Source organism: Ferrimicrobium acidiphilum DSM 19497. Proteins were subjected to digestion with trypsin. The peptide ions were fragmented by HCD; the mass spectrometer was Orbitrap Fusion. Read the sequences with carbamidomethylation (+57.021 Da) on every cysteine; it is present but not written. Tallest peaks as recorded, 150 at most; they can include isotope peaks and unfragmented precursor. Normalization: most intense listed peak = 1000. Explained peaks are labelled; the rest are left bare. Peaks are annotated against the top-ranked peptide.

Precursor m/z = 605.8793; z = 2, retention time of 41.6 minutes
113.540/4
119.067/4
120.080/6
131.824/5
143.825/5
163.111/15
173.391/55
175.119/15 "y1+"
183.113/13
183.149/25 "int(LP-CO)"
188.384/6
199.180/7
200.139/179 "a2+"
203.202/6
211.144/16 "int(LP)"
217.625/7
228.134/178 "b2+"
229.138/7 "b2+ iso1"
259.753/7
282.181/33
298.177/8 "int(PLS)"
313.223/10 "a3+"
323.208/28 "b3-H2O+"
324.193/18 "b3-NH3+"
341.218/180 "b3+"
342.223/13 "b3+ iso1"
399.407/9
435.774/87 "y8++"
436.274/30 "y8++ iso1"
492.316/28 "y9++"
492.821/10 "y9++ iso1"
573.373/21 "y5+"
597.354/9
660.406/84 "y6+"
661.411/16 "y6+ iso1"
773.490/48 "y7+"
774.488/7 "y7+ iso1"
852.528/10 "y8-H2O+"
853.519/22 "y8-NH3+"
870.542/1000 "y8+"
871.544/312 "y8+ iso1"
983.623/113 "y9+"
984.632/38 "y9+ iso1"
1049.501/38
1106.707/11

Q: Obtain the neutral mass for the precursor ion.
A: 1209.744 Da, obtained as 2 × (m/z − 1.00728).

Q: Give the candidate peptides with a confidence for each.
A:
1. NLLPLSSIVVR (confidence 0.99)

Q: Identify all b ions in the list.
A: b2 and b3.

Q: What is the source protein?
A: 6-carboxy-5,6,7,8-tetrahydropterin synthase (queD, A0A0D8FT82), residues 95 to 105.